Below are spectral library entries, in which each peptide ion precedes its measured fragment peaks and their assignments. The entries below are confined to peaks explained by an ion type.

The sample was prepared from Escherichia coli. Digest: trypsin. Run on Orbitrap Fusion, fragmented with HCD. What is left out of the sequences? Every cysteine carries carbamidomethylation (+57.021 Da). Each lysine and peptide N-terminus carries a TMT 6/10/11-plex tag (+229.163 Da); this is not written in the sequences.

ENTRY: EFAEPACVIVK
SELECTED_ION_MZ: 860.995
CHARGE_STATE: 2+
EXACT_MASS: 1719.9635
Peak	mz	Height	annotation
1	133.043	458	immonium C(cam)
2	260.106	235	int(CV)
3	329.127	1313	int(PAC)
4	331.224	1880	a1
5	359.219	4933	b1
6	373.190	267	int(CVI)
7	376.281	5167	y1
8	428.196	1642	int(PACV)
9	475.350	4054	y2
10	478.292	1309	a2
11	506.287	3700	b2
12	541.280	1334	int(PACVI)
13	549.329	1228	a3
14	577.324	4575	b3
15	588.434	2768	y3
16	640.348	376	int(PACVIV)
17	678.372	2835	a4
18	687.502	1211	y4
19	706.366	10000	b4
20	803.419	624	b5
21	846.459	314	a6
22	847.532	1202	y5
23	851.991	823	precursor-H2O++
24	874.456	1132	b6
25	918.569	456	y6
26	1006.490	912	a7
27	1015.622	8490	y7
28	1034.486	2275	b7
29	1105.560	436	a8
30	1126.656	279	y8-H2O
31	1133.554	2468	b8
32	1144.664	1081	y8
33	1215.703	909	y9
34	1246.640	2156	b9
35	1345.708	1366	b10
36	1362.769	1207	y10
$$$$
Probability: 99%

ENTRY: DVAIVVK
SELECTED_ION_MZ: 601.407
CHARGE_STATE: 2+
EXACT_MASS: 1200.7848
Peak	mz	Height	annotation
1	185.129	215	int(AI)
2	345.204	8885	b1
3	376.282	7343	y1
4	416.277	2795	a2
5	444.272	5370	b2
6	475.351	6308	y2
7	487.314	961	a3
8	515.309	9806	b3
9	574.419	7023	y3
10	592.401	1121	precursor-H2O++
11	628.393	10000	b4
12	687.503	4172	y4
13	699.471	748	a5
14	727.462	8084	b5
15	758.540	5414	y5
16	798.535	254	a6
17	826.530	3842	b6
18	857.608	3418	y6
$$$$
Probability: 98%